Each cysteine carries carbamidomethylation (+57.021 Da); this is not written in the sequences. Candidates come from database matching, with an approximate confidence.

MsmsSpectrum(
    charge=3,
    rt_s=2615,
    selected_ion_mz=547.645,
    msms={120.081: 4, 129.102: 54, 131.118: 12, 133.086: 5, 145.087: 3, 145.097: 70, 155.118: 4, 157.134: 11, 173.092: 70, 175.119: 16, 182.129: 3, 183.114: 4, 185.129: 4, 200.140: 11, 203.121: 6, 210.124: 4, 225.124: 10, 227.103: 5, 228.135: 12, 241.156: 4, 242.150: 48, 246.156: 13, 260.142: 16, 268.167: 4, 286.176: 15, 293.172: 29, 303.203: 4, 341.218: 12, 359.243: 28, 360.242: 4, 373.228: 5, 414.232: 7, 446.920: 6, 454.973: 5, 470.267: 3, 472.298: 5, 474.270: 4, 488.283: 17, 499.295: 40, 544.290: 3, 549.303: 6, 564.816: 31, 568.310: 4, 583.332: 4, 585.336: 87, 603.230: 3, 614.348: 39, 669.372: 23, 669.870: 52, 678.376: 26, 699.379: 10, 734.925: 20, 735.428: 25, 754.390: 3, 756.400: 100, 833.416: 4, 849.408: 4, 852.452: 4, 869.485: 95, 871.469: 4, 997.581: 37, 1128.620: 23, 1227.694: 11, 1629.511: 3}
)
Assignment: TALQVMKLGNPEIAR, probability 99%
PTMs: none
Chemical formula: C71H125N21O21S
Matched intensity: 86%
Species: Homo sapiens
Neutral mass: 1639.913 Da
Explained peaks:
- 175.119: y1+
- 246.156: y2+
- 359.243: y3+
- 488.283: y4+
- 585.336: y5+
- 293.172: y5++
- 699.379: y6+
- 756.400: y7+
- 869.485: y8+
- 997.581: y9+
- 499.295: y9++
- 1128.620: y10+
- 564.816: y10++
- 1227.694: y11+
- 614.348: y11++
- 678.376: y12++
- 734.925: y13++
- 173.092: b2+
- 286.176: b3+
- 414.232: b4+
- 470.267: y4-H2O+
- 568.310: y5-NH3+
- 852.452: y8-NH3+
- 669.372: y12-H2O++
- 669.870: y12-NH3++
- 268.167: b3-H2O+
- 145.097: a2+
- 157.134: AL-CO internal
- 185.129: AL internal
- 200.140: QV-CO internal
- 227.103: PE internal
- 228.135: QV internal
- 242.150: LQ internal
- 260.142: MK internal
- 341.218: LQV internal
- 373.228: MKL internal
- 472.298: VMKL internal
- 735.428: y13++ M+1

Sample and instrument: The specimen is from Homo sapiens. enzyme=trypsin. Acquired with HCD fragmentation.